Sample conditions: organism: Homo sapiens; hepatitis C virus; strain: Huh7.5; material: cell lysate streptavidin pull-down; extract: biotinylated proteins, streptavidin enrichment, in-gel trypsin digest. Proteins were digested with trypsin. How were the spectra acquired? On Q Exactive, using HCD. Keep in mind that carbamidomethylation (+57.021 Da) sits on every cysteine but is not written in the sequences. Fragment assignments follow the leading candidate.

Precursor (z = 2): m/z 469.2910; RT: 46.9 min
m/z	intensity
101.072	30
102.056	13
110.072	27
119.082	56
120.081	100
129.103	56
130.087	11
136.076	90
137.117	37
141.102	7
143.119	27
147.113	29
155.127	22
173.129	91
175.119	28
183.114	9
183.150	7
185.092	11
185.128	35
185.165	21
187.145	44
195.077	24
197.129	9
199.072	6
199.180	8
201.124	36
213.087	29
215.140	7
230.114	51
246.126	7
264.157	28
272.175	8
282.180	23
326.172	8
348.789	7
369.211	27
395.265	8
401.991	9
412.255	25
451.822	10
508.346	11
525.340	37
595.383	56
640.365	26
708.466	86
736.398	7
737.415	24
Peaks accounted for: 185.128 is y1; 282.180 is y2; 395.265 is y3; 508.346 is y4; 595.383 is y5; 708.466 is y6; 230.114 is b2; 213.087 is b2-NH3; 326.172 is b3-NH3; 101.072 is imm(Q)
Match: TQLSLLPR(+10)
Match probability: 0.99
PTMs: a heavy SILAC label on R8
Precursor error: +4.5 ppm
Intensity explained: 25%
Cleavages seen: 6 of 7
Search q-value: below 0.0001
Source protein: Spliceosome associated factor 3, U4/U6 recycling protein (SART3, Q15020)
Protein positions: 911-918